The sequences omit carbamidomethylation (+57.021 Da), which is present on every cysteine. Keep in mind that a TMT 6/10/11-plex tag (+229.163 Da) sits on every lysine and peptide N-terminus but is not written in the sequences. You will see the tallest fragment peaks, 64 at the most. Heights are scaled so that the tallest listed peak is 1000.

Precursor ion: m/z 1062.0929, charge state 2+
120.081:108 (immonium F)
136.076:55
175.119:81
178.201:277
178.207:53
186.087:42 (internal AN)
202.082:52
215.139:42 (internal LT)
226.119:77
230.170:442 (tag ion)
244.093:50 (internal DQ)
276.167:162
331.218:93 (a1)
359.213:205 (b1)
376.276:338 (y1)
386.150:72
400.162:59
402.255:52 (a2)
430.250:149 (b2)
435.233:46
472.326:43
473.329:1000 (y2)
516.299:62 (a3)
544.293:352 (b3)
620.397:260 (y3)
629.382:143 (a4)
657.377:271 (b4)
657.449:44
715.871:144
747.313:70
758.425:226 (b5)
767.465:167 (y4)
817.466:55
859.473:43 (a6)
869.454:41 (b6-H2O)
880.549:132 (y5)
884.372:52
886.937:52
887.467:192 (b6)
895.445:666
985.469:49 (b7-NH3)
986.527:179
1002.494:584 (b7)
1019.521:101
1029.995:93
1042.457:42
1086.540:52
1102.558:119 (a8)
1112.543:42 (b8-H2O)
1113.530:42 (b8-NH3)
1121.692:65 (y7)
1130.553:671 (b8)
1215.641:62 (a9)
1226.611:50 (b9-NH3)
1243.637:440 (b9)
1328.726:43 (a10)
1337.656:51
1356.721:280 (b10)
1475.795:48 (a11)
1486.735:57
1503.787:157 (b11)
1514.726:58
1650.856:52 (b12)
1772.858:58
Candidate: EANLTEDQILFFPK
Match confidence: 99%
Alternative assignments: -
Modified residues: only the fixed ones
Formula: C93[13C]8H157N19[15N]2O28
Theoretical neutral mass: 2122.1716 Da
Error: -0.2 ppm
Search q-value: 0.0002
Taxon: Mus musculus
Measured neutral mass: 2122.171 Da
Order taken from the database: none

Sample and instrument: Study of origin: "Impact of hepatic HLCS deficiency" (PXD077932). Organism: Mus musculus. Experimental condition: run type: fraction series; material: liver; genotype: Hlcs floxed; time: 24 h fasted; tmt mix: eGFP-injected control and iCre-injected Hlcs liver knockout; fraction: 4. The peptides result from digestion with trypsin. The fragmentation method was HCD, and the measurements were made on Orbitrap Fusion Lumos.